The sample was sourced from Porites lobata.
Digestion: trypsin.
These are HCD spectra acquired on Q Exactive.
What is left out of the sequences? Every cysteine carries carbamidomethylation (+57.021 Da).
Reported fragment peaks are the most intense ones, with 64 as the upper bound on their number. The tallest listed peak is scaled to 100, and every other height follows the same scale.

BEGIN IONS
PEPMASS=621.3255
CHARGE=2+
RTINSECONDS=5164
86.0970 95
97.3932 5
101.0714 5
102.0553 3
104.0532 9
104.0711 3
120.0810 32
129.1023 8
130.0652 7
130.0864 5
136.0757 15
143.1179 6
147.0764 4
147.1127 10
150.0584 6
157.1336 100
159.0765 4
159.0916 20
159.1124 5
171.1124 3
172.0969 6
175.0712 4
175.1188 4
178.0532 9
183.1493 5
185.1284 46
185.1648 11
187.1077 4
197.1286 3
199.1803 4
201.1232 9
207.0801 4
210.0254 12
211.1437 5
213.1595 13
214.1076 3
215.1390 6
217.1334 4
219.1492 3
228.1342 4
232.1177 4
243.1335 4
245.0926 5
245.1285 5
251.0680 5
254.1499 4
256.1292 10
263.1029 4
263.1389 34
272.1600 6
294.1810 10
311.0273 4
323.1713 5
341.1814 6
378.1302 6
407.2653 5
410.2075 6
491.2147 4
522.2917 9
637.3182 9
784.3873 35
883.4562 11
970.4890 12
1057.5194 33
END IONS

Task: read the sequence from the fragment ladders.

At charge 2+, a precursor m/z of 621.3255 gives a neutral mass of 1240.636 Da.

With water plus a proton (19.018) as the starting point, the y ladder from the C-terminus reads:
y1 147.1127: +128.0949 = K
y2 294.1810: +147.0683 = F
y3 407.2653: +113.0843 = L/I
y4 522.2917: +115.0264 = D
y5 637.3182: +115.0265 = D
y6 784.3873: +147.0691 = F
y7 883.4562: +99.0689 = V
y8 970.4890: +87.0328 = S
y9 1057.5194: +87.0304 = S
Subtract the last y ion from the whole peptide (MH+): 184.12 = a gap, perhaps A + L/I

Here is the b series, read from the N-terminus and starting from a proton (1.007):
b2 185.1284: +184.1211 = a gap, perhaps A + L/I
b3 272.1600: +87.0316 = S

Result: (184.1211 Da)SSVFDDLFK, incomplete where a mass is shown. L = Leu or Ile.

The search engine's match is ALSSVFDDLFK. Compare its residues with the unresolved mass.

AL weighs 184.121, for the gap of 184.1211.
Whole peptide: calculated 1240.634 Da, measured 1240.636.

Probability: 0.99
Assigned peaks: 86.0970 immonium L/I, 120.0810 immonium F, 129.1023 y1-H2O, 130.0864 y1-NH3, 147.0764 internal-SS-CO, 147.1127 y1, 157.1336 a2, 159.1124 internal-SV-CO, 175.0712 internal-SS, 185.1284 b2, 187.1077 internal-SV, 201.1232 internal-LS, 254.1499 b3-H2O, 263.1029 internal-FD, 272.1600 b3, 294.1810 y2, 341.1814 b4-H2O, 378.1302 internal-FDD, 407.2653 y3, 491.2147 internal-FDDL, 522.2917 y4, 637.3182 y5, 784.3873 y6, 883.4562 y7, 970.4890 y8, 1057.5194 y9